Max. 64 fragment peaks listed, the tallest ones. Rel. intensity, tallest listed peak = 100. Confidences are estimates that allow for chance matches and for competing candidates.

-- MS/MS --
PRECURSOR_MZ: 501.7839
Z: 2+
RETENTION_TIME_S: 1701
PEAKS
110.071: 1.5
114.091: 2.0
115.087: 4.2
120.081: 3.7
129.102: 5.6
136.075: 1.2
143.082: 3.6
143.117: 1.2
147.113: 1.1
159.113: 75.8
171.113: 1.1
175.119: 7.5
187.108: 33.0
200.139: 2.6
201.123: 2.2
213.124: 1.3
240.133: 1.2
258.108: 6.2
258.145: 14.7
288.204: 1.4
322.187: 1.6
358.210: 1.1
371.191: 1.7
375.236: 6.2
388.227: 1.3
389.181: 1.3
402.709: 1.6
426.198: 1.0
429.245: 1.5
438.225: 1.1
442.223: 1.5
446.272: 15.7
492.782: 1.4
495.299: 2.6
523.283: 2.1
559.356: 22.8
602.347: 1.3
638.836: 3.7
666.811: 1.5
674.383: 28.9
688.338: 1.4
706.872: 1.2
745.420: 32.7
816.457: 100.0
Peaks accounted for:
m/z 816.457: y8
m/z 159.113: a2
m/z 187.108: b2
m/z 745.420: y7
m/z 674.383: y6
m/z 559.356: y5
m/z 446.272: y4
m/z 258.145: b3
m/z 175.119: y1
m/z 258.108: int(AAD)
m/z 375.236: y3
m/z 115.087: int(AA-CO)
m/z 143.082: int(AA)
m/z 201.123: int(SL)
m/z 371.191: int(AADL)
m/z 429.245: y4-NH3
m/z 492.782: precursor-H2O 2+
m/z 288.204: y2
m/z 240.133: b3-H2O
m/z 143.117: int(VA-CO)
m/z 358.210: y3-NH3
m/z 171.113: int(VA)
m/z 426.198: b5-H2O
Likeliest peptide: SVAADLASLR
Probability correct: 99%
Competing matches: -
Mods: none | Chemical formula: C42H75N13O15 | Calculated monoisotopic mass: 1001.5506 Da | Precursor mass error: +2.7 ppm | Explained intensity: 90% | Source protein: Cobyric acid synthase (cobQ, B2UM57) | Precursor neutral mass: 1001.553 Da

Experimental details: The analysed material came from Akkermansia muciniphila ATCC BAA-835. Sample details: strain: MucT (ATCC BAA-835); material: cells; medium: basal medium; treatment: vehicle control; time: 12 h. Enzymatic digestion was performed using trypsin. Tandem mass spectra were obtained on Orbitrap Exploris 480 by means of HCD fragmentation.